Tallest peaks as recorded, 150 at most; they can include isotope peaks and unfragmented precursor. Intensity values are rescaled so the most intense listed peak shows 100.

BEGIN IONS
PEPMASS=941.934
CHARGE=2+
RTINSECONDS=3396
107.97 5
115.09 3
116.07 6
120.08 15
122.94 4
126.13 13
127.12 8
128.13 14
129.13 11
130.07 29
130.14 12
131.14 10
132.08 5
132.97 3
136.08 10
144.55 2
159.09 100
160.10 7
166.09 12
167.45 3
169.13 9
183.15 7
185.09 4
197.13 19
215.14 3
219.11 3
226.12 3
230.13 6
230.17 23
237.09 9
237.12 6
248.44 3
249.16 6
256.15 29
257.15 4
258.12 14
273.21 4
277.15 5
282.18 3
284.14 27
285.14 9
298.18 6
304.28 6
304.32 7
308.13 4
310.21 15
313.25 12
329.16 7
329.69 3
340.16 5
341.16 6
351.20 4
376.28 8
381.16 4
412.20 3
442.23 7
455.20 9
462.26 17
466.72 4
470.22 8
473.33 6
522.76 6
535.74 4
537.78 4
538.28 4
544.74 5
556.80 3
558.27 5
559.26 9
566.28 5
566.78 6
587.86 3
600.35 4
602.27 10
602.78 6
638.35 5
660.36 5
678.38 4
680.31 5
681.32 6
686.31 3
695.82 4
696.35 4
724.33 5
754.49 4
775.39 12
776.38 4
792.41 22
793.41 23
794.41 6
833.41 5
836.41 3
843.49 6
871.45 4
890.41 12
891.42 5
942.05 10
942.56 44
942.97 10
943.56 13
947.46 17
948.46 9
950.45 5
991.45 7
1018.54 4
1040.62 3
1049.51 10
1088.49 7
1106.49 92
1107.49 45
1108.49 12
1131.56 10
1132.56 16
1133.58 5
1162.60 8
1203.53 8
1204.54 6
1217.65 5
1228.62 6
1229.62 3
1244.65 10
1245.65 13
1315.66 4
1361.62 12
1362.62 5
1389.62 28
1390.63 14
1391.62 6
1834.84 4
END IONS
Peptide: [+229.1629]-MTPTDDTDPWWAAF (prob. 0.99)
Mods: a TMT 6/10/11-plex tag on the N-terminus
Monoisotopic mass: 1881.8446 Da
Backbone bonds with an ion: 10 of 13
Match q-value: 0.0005
Measured neutral mass: 1881.853 Da
Cleavage: one end was not made by the enzyme
Residues whose order the peaks leave open: M1-T2, P3-T4, W11-A12
Ion assignments: 120.08 (imm(F)) | 126.13 (tag reporter) | 127.12 (tag reporter) | 128.13 (tag reporter) | 129.13 (tag reporter) | 130.14 (tag reporter) | 131.14 (tag reporter) | 159.09 (imm(W)) | 160.10 (imm(W) iso1) | 166.09 (y1+) | 219.11 (y2-H2O+) | 230.17 (cleaved tag) | 237.12 (y2+) | 329.16 (WAA internal) | 462.26 (b2+) | 470.22 (PWW internal) | 660.36 (b4+) | 680.31 (y5+) | 775.39 (b5+) | 776.38 (b5+ iso1) | 890.41 (b6+) | 891.42 (b6+ iso1) | 991.45 (b7+) | 1088.49 (b8-H2O+) | 1106.49 (b8+) | 1107.49 (b8+ iso1) | 1108.49 (b8+ iso2) | 1203.53 (b9+) | 1204.54 (b9+ iso1) | 1361.62 (a10+) | 1362.62 (a10+ iso1) | 1389.62 (b10+) | 1390.63 (b10+ iso1) | 1391.62 (b10+ iso2)

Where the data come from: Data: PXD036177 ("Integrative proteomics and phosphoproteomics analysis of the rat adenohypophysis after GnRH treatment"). Source organism: Rattus norvegicus. Proteins were subjected to digestion with trypsin. Data were collected with HCD fragmentation on Q Exactive HF.